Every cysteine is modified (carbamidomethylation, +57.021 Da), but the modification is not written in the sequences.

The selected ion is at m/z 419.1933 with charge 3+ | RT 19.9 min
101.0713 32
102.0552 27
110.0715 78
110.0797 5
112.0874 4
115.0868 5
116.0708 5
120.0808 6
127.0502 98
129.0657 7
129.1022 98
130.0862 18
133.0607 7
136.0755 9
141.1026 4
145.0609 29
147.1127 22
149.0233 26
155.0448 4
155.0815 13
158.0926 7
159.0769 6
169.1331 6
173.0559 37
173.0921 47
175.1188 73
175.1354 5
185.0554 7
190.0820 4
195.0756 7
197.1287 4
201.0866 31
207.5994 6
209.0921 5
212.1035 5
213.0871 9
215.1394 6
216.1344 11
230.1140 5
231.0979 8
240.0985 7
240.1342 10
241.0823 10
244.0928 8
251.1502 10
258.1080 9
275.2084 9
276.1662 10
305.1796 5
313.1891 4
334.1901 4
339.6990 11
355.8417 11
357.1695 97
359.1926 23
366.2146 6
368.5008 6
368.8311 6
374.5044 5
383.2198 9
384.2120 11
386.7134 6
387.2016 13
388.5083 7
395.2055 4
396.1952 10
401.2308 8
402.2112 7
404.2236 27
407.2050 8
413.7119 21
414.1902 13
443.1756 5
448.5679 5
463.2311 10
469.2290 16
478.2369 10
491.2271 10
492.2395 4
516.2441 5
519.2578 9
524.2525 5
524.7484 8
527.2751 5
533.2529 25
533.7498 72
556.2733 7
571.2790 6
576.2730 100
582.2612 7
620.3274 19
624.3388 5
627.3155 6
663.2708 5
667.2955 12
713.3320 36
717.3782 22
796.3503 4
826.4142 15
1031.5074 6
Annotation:
- y1, 175.1188
- y2, 276.1662
- y3, 404.2236
- y5, 576.2730
- y6, 713.3320
- y6++, 357.1695
- y7, 826.4142
- y7++, 413.7119
- y8++, 478.2369
- b2, 173.0559
- y1-NH3, 158.0926
- y3-NH3, 387.2016
- y8-H2O++, 469.2290
- y9-H2O++, 533.2529
- y9-NH3++, 533.7498
- b2-H2O, 155.0448
- b6-NH3, 663.2708
- a2, 145.0609
- int(QT-H2O), 212.1035
- int(QT), 230.1140
- int(QE-H2O), 240.0985
- int(DQ), 244.0928
- int(LH), 251.1502
- int(QE), 258.1080
- imm. Q, 101.0713
- imm. E, 102.0552
- imm. H, 110.0715
- imm. R-NH3, 112.0874
Rank 1: GDQELHGDQTR (prob. 0.99)
PTMs: none | Precursor mass error: -0.7 ppm | Share of listed intensity explained: 48% | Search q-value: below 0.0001 | Source protein: Cell adhesion molecule 3 (Cadm3, Q99N28) | Residues: 166-176 | Neutral mass: 1254.558 Da | Order not shown by the fragments: G1-D2, G7-D8

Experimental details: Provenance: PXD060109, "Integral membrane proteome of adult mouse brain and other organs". Species of origin: Mus musculus. The protein sample was treated with trypsin for digestion.